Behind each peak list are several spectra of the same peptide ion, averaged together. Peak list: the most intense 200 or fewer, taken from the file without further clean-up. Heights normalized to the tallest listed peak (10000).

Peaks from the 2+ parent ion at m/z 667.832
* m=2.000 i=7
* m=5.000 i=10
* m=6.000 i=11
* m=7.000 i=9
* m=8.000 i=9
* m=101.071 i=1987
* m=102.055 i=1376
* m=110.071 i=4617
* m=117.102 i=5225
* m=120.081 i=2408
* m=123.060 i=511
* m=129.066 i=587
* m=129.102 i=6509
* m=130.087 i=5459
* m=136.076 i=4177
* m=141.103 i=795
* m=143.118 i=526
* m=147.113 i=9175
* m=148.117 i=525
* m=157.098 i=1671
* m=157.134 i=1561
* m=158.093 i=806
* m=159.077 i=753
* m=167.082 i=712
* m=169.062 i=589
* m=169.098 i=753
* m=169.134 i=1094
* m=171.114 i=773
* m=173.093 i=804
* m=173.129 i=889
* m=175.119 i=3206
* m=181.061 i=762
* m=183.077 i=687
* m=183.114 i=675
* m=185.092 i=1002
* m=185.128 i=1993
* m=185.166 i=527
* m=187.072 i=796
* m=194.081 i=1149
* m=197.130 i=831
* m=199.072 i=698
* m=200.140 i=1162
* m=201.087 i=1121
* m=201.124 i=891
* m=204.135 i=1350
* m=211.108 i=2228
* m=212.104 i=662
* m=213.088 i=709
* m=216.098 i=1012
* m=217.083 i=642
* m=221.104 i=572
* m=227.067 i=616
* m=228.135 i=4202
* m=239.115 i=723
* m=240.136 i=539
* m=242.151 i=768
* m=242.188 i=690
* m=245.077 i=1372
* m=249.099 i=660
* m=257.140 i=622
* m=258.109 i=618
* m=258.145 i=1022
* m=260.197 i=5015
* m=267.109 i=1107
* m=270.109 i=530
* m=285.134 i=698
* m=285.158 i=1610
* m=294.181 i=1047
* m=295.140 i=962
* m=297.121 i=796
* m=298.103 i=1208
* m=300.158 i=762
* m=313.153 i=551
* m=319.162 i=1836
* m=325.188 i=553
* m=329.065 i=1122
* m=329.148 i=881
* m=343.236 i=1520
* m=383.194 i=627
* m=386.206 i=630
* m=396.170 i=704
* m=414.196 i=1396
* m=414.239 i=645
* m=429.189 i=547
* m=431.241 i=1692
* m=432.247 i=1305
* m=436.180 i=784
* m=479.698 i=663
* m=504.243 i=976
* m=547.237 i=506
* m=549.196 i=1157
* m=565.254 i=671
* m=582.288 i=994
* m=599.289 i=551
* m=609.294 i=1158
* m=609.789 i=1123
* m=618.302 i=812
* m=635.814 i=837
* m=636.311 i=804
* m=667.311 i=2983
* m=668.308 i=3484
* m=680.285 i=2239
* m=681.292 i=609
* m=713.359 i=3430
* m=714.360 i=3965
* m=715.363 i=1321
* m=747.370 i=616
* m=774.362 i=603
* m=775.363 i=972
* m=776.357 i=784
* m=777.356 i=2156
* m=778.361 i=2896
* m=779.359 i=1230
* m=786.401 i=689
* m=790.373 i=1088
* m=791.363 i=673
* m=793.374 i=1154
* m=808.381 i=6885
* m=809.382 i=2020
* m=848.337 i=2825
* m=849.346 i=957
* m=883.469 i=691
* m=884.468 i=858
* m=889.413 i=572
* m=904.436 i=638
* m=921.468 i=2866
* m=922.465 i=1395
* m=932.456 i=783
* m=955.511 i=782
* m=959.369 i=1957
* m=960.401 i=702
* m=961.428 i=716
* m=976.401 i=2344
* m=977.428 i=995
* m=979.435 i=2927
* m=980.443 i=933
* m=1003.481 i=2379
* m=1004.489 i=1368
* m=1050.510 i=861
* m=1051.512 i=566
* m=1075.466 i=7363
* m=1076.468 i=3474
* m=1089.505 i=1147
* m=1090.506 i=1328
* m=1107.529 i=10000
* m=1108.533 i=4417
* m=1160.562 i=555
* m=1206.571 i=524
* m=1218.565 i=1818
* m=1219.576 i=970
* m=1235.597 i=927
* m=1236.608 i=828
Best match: VQGEIPENADLK and a sodium ion in place of a proton (+21.982 Da), position not fixed by the fragments
ID confidence: 0.99
Alternatives: none close
Protein match: 33 kDa chaperonin (hslO, P0A6Y5) | Position in protein: 94-105
Peaks accounted for: 101.071 is imm. Q, 102.055 is imm. E, 129.102 is y(1)-H2O, 130.087 is y(1)-NH3, 147.113 is y(1), 148.117 is y(1) isotope, 200.140 is a(2), 211.108 is b(2)-NH3, 228.135 is b(2), 242.188 is y(2)-H2O, 260.197 is y(2), 285.158 is b(3), 300.158 is internal GEI, 386.206 is a(4), 414.196 is b(4), 436.180 is internal NAD(+21.98)L, 549.196 is internal PENAD(+21.98), 565.254 is y(5)-NH3, 582.288 is y(5), 609.294 is y(11)-H2O++, 609.789 is y(11)-NH3++, 618.302 is y(11)++, 790.373 is y(7)-H2O, 791.363 is y(7)-NH3, 808.381 is y(7), 809.382 is y(7) isotope, 904.436 is y(8)-NH3, 921.468 is y(8), 922.465 is y(8) isotope, 1050.510 is y(9), 1051.512 is y(9) isotope, 1075.466 is b(10), 1076.468 is b(10) isotope, 1090.506 is y(10)-NH3, 1107.529 is y(10), 1108.533 is y(10) isotope, 1218.565 is y(11)-NH3, 1219.576 is y(11)-NH3 isotope, 1235.597 is y(11), 1236.608 is y(11) isotope

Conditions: organism=Escherichia coli. Which fragmentation method? HCD.